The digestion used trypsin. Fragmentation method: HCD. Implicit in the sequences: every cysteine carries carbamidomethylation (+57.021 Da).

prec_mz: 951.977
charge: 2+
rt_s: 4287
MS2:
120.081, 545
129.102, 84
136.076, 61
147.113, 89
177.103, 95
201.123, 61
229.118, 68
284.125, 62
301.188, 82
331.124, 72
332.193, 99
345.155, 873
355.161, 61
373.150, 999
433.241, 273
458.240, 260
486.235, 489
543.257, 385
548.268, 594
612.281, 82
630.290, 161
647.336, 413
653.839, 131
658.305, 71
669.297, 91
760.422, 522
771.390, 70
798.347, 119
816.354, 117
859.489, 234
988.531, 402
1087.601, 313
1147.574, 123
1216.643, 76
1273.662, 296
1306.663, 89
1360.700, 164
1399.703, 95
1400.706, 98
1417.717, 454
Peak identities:
120.081 immonium F
129.102 y1-H2O+
147.113 y1+
201.123 y2-NH3+
229.118 int EV
331.124 int DTN
332.193 y3+
345.155 a4+
373.150 b4+
433.241 y4+
458.240 a5+
486.235 b5+
543.257 b6+
548.268 y5+
612.281 b7-H2O+
630.290 b7+
647.336 y6+
669.297 b8-H2O+
760.422 y7+
798.347 b9-H2O+
816.354 b9+
859.489 y8+
988.531 y9+
1087.601 y10+
1216.643 y11+
1273.662 y12+
1360.700 y13+
1399.703 y14-H2O+
1400.706 y14-H2O+ M+1
1417.717 y14+
Proposed peptide: [-17.0265]-QGGFLGSGEVEVLVDTNAK, 99%
PTMs: cyclisation to pyroglutamate on the N-terminus